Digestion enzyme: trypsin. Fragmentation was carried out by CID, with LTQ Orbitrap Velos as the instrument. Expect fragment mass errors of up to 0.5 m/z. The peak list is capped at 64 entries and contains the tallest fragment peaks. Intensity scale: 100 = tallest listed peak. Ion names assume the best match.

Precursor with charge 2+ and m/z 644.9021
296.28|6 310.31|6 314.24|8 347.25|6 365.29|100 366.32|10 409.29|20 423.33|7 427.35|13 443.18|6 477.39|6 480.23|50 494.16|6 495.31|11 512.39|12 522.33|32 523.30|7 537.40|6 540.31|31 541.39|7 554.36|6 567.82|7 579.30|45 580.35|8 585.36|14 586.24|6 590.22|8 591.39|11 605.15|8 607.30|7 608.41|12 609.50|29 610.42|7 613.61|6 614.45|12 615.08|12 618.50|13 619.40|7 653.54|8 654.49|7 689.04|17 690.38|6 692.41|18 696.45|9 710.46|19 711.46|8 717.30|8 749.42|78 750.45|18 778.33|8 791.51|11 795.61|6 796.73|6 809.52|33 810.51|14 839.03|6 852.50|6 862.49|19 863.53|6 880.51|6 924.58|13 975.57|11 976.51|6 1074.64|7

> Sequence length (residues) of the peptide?
Length: 12 residues.

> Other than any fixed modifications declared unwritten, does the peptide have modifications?
Yes; a heavy SILAC label on R12.

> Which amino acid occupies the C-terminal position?
Arginine (R).

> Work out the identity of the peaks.
y3 +PSR[+6.0201] 365.29, y4 +D 480.23, y5 +V 579.30, y7 +LG 749.42, y8 +L 862.49, y9 +L 975.57, y10 +V 1074.64, b3 +TLV 314.24, b4 +L 427.35, b5 +L 540.31, b6 +L 653.54, b7 +G 710.46, b8 +V 809.52, b9 +D 924.58, y3-H2O 347.25, y11-H2O++ 585.36, b3-H2O 296.28, b4-H2O 409.29, b5-H2O 522.33, b7-H2O 692.41, b8-H2O 791.51, a5 512.39, y3 isotope 366.32, b5 isotope 541.39, y5 isotope 580.35, b7 isotope 711.46, y7 isotope 750.45, b8 isotope 810.51, y8 isotope 863.53, y9 isotope 976.51

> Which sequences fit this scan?
- TLVLLLGVDPSR[+6.0201] (very high, 98%)